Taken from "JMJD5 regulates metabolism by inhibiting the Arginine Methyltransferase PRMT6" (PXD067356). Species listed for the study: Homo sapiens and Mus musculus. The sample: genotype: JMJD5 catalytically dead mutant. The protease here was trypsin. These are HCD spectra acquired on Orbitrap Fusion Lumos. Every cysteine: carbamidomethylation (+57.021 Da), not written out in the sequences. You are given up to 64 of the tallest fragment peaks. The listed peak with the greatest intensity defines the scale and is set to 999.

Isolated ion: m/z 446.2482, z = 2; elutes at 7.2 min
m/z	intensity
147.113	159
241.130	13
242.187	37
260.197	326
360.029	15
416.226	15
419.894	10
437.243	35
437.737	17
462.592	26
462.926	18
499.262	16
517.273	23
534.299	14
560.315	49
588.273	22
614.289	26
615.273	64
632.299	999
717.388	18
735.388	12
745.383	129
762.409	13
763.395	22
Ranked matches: {"RTASTDLK": "near certain"}
Elemental formula: C36H66N12O14; Calculated mass: 890.4821 Da; Precursor mass error: -0.3 ppm; Intensity explained: 91%; Bonds covered: 5 of 7; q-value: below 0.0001; Source protein: Rab11 family-interacting protein 1 (RAB11FIP1, Q6WKZ4)
Explained peaks: 147.113 (y1 +K), 260.197 (y2 +L), 735.388 (y7), 416.226 (b4), 517.273 (b5 +T), 632.299 (b6 +D), 745.383 (b7 +L), 242.187 (y2-H2O), 241.130 (b2-NH3), 499.262 (b5-H2O), 614.289 (b6-H2O), 615.273 (b6-NH3), 717.388 (a7), 437.243 (p-H2O++), 437.737 (p-NH3++)